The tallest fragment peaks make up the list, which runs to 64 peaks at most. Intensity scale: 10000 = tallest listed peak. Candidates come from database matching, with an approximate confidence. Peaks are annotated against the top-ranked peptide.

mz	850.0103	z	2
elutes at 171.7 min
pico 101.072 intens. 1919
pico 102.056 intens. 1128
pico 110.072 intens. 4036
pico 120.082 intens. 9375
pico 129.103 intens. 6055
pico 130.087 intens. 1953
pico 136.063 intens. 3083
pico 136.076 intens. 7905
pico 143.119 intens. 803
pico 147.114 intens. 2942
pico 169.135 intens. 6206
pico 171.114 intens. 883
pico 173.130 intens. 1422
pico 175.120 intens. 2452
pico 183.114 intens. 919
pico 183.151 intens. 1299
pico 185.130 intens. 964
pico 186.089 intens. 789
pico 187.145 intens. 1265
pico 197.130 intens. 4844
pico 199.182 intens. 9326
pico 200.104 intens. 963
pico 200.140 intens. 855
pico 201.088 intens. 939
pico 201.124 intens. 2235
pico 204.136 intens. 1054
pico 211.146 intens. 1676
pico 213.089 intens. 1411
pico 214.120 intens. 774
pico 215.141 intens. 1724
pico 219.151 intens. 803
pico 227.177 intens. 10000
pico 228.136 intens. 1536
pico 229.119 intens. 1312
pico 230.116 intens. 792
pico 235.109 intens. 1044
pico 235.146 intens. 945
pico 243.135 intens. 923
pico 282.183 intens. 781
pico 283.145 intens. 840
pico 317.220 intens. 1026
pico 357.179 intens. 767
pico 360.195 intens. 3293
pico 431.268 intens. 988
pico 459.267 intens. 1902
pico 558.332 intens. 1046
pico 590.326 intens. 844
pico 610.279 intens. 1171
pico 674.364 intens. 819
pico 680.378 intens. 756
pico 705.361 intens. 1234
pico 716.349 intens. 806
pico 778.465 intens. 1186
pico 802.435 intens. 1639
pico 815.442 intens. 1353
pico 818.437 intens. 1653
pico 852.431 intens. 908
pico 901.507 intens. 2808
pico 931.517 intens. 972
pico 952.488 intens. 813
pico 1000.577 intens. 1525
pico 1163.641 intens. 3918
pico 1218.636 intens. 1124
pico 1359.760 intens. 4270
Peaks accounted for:
- y1 +K, 147.114
- y3 +GL, 317.220
- y7, 802.435
- y8 +V, 901.507
- y9 +V, 1000.577
- y10 +Y, 1163.641
- y12 +PV, 1359.760
- y12++, 680.378
- b2 +LI, 227.177
- y1-H2O, 129.103
- y1-NH3, 130.087
- a2, 199.182
- internal VQE, 357.179
- internal PVY, 360.195
- internal PVYVV, 558.332
- immonium Q, 101.072
- immonium E, 102.056
- immonium Y, 136.076
Peptide candidates:
- LIIPVYVVQELDGLK, probability 99%
Chemical formula: C81H135N17O22 | Calculated monoisotopic mass: 1697.9968 Da | Precursor error: +5.5 ppm | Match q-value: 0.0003 | Neutral mass: 1698.006 Da | Stretches of unproven order: P4-V5, Q9-D12, G13-L14

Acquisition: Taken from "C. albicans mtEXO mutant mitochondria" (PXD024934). Sample origin: Candida albicans. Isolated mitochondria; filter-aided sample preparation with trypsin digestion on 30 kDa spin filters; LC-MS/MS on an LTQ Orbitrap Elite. The protein sample was treated with trypsin for digestion. The instrument was LTQ Orbitrap Elite, and the fragmentation method was HCD.